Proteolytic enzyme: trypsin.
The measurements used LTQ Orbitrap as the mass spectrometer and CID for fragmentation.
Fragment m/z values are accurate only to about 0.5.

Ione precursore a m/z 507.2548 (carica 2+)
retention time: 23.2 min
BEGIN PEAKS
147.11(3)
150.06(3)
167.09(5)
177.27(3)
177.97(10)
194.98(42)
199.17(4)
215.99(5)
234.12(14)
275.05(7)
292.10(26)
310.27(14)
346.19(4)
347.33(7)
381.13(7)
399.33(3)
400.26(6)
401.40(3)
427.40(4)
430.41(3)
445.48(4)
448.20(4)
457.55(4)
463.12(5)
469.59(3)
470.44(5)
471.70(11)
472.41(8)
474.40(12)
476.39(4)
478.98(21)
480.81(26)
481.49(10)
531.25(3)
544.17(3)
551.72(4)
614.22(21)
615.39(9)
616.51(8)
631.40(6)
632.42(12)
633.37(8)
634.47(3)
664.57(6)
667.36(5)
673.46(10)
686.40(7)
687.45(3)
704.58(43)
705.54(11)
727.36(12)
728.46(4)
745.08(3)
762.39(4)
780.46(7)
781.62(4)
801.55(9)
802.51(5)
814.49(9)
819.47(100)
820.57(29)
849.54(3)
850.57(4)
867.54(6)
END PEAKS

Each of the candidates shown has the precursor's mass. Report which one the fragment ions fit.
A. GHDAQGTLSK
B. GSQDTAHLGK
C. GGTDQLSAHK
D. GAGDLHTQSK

Select A (GHDAQGTLSK). b and y ions matched to peaks: 14 for A, 3 for B, 5 for C and 7 for D.

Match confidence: 99%
Identified fragments:
mz,ion
819.47,y8
704.58,y7
194.98,b2
820.57,y8 isotope
292.10,b3-H2O
478.98,y9 2+
310.27,b3
234.12,y2
705.54,y7 isotope
780.46,b8
347.33,y3
686.40,y7-H2O
381.13,b4
867.54,b9
667.36,b7
167.09,a2
448.20,y4
781.62,b8 isotope
762.39,b8-H2O
849.54,b9-H2O
147.11,y1